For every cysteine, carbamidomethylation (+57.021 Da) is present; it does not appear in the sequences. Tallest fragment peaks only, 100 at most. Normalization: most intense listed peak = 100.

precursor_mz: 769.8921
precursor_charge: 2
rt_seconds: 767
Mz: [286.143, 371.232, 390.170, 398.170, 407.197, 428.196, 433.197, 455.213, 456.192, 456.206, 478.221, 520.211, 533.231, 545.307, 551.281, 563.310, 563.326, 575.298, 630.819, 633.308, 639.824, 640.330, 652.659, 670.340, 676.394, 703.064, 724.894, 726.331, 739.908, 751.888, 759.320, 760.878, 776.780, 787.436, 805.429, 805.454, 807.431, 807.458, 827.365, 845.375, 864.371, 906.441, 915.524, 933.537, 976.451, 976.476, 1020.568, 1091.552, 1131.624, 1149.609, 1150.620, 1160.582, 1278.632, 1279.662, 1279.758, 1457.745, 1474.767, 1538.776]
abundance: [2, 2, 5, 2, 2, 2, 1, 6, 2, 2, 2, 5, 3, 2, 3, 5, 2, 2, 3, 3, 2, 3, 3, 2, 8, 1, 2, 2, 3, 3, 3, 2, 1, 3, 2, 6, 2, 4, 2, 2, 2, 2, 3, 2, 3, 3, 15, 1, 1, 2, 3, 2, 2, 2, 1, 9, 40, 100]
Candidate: M[Oxidation]LEESKELISSTR, near certain
Mods: oxidation on M1
Chemical formula: C63H111N17O25S
Share of listed intensity explained: 24%
Bonds covered: 7 of 12
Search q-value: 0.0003
Annotated peaks:
b3: 390.170
y4-NH3: 433.197
b4-CH4SO: 455.213
y5-H2O: 545.307
y5: 563.310
y10^2+: 575.298
y11-H2O^2+: 630.819
y11^2+: 639.824
y11^2+ M+1: 640.330
b6-CH4SO: 670.340
y6: 676.394
precursor-H2O^2+: 760.878
y7-H2O: 787.436
y7: 805.429
b7-H2O: 845.375
y8-H2O: 915.524
y8: 933.537
b8: 976.476
y9: 1020.568
y10: 1149.609
y11: 1278.632

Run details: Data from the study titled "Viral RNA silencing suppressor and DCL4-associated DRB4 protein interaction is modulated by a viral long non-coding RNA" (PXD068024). Organism of origin: Nicotiana benthamiana. Agroinfiltrated leaves; biotin 200 µM for 6 h; RIPA lysis, desalting, streptavidin bead enrichment, on-bead trypsin digestion; nanoElute 2 with timsTOF Pro 2, DDA. Anti-Flag immunoprecipitation runs on Q Exactive Plus. Sample conditions: material: leaf; treatment: TurboID-EYFP-p14 (bait); extract: streptavidin enrichment of biotinylated proteins; dose: 200 µM biotin; time: 40 h post-infiltration plus 6 h biotin; method: timsTOF Pro 2, DDA. Proteins were digested with trypsin.